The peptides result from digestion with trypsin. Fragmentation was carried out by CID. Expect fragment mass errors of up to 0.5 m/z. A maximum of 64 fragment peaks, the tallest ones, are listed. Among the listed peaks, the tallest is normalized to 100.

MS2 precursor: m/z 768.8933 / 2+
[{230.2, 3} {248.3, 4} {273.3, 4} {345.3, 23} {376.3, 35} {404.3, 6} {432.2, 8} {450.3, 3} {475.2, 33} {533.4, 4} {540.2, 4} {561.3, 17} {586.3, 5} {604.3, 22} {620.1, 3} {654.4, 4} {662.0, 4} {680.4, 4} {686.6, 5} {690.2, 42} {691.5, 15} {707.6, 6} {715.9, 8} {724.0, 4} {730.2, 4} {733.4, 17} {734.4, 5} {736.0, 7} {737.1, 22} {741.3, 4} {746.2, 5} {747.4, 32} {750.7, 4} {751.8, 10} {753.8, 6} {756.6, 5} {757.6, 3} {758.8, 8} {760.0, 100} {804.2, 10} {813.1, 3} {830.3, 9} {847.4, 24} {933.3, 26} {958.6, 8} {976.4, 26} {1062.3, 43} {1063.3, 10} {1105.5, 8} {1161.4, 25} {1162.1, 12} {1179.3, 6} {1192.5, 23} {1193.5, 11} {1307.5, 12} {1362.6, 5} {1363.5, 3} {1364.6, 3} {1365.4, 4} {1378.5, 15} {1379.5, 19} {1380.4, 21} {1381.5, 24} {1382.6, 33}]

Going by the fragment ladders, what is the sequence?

The precursor at m/z 768.8933 with charge 2+ has a neutral mass of 1535.772 Da.

y ions: C-terminus first, starting mass water plus a proton (19.018):
y1 376.3: +357.3 = K(+229.16)
y2 475.2: +98.9 = V
y3 604.3: +129.1 = E
y4 733.4: +129.1 = E
y5 847.4: +114.0 = N
y6 976.4: +129.0 = E
y7 1105.5: +129.1 = E
y8 1192.5: +87.0 = S
What remains between the final y ion and the whole peptide (MH+)? 344.3 = D with the terminal +229.16

b series, read from the N-terminus, starting from a proton (1.007):
b1 345.3: +344.3 = D with the terminal +229.16
b2 432.2: +86.9 = S
b3 561.3: +129.1 = E
b4 690.2: +128.9 = E
b5 804.2: +114.0 = N
b6 933.3: +129.1 = E
b7 1062.3: +129.0 = E
b8 1161.4: +99.1 = V
Between the last b ion and the whole peptide (MH+ - H2O): 357.4 = K(+229.16)

Matched to (tmt)-DSEENEEVK(tmt), 1535.772 Da calc.

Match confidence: 99%
Ions assigned: {"760.0": "precursor-H2O(2+)", "1062.3": "b7", "690.2": "b4", "376.3": "y1", "475.2": "y2", "976.4": "y6", "933.3": "b6", "1161.4": "b8", "847.4": "y5", "345.3": "b1", "1192.5": "y8", "604.3": "y3", "561.3": "b3", "733.4": "y4", "1193.5": "y8 iso1", "1063.3": "b7 iso1", "804.2": "b5", "1105.5": "y7", "432.2": "b2", "586.3": "y3-H2O", "734.4": "y4 iso1"}